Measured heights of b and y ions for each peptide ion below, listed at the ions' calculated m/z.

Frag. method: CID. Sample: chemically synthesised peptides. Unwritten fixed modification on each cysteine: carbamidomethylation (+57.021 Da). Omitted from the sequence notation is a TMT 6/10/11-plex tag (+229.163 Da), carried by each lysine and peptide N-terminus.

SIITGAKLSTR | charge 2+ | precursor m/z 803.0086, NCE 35
• 772.477 → 100 "b6+"
• 1062.647 → 57 "y8+"
• 1175.731 → 42 "y9+"
• 543.370 → 34 "b3+"
• 430.286 → 33 "b2+"
• 961.599 → 33 "y7+"
• 317.202 → 26 "b1+"
• 1288.815 → 19 "y10+"
• 644.418 → 17 "b4+"
• 715.953 → 17 "b10++"
• 1430.898 → 16 "b10+"
• 701.440 → 12 "b5+"
• 833.541 → 10 "y5+"
• 531.827 → 9 "y8++"
• 904.578 → 9 "y6+"
• 621.913 → 8 "b8++"
• 1129.734 → 8 "b7+"
• 665.429 → 7 "b9++"
• 1242.819 → 7 "b8+"
• 476.283 → 6 "y4+"
• 565.371 → 6 "b7++"
• 588.369 → 6 "y9++"
• 363.199 → 3 "y3+"
• 1329.851 → 2 "b9+"
• 276.167 → 1 "y2+"
• 481.303 → 1 "y7++"

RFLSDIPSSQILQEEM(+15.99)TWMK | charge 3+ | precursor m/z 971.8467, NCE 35
• 848.483 → 100 "b5+"
• 922.509 → 97 "b14++"
• 794.443 → 73 "y4+"
• 737.417 → 67 "b11++"
• 376.276 → 63 "y1+"
• 941.479 → 63 "y5+"
• 529.813 → 50 "b7++"
• 987.031 → 50 "b15++"
• 424.745 → 47 "b5++"
• 928.460 → 40 "y13++"
• 680.875 → 33 "b10++"
• 793.959 → 33 "b12++"
• 857.988 → 33 "b13++"
• 1033.529 → 30 "y15++"
• 1199.564 → 30 "y7+"
• 1269.632 → 30 "b19++"
• 693.396 → 27 "y3+"
• 961.567 → 27 "b6+"
• 1070.521 → 27 "y6+"
• 507.316 → 23 "y2+"
• 841.428 → 23 "y11++"
• 1060.548 → 23 "b16++"
• 1327.622 → 20 "y8+"
• 884.944 → 17 "y12++"
• 1440.706 → 17 "y9+"
• 646.424 → 13 "b3+"
• 1111.072 → 13 "b17++"
• 1264.634 → 13 "y19++"
• 573.329 → 10 "b8++"
• 720.857 → 10 "y9++"
• 733.456 → 10 "b4+"
• 777.399 → 10 "y10++"
• 1058.620 → 10 "b7+"
• 1145.652 → 10 "b8+"
• 1204.112 → 10 "b18++"
• 1360.742 → 10 "b10+"
• 1473.826 → 10 "b11+"
• 1586.910 → 10 "b12+"
• 386.271 → 7 "b1+"
• 481.287 → 7 "b6++"
• 616.845 → 7 "b9++"
• 664.315 → 7 "y8++"
• 1091.042 → 7 "y16++"
• 1191.100 → 7 "y18++"
• 1232.684 → 7 "b9+"
• 1714.969 → 7 "b13+"
• 1768.881 → 7 "y12+"
• 471.243 → 3 "y5++"
• 600.286 → 3 "y7++"
• 1134.558 → 3 "y17++"
• 1553.791 → 3 "y10+"

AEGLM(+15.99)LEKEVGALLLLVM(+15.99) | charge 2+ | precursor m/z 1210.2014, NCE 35
• 1078.144 → 100 "b16++"
• 1127.678 → 67 "b17++"
• 1021.602 → 38 "b15++"
• 965.060 → 31 "b14++"
• 908.518 → 21 "b13++"
• 989.518 → 15 "b7+"
• 851.976 → 6 "b12++"
• 1574.886 → 4 "b10+"
• 1816.029 → 4 "b13+"
• 1929.113 → 4 "b14+"
• 788.495 → 3 "y7+"
• 816.458 → 3 "b11++"
• 967.069 → 3 "y15++"
• 1702.945 → 3 "b12+"
• 491.290 → 2 "y4+"
• 604.374 → 2 "y5+"
• 738.413 → 2 "b9++"
• 845.516 → 2 "y8+"
• 1073.627 → 2 "y10+"
• 1475.818 → 2 "b9+"
• 1631.908 → 2 "b11+"
• 860.475 → 1 "b6+"
• 910.527 → 1 "y14++"
• 944.585 → 1 "y9+"
• 995.580 → 1 "y16++"
• 1346.775 → 1 "b8+"
• 1430.885 → 1 "y11+"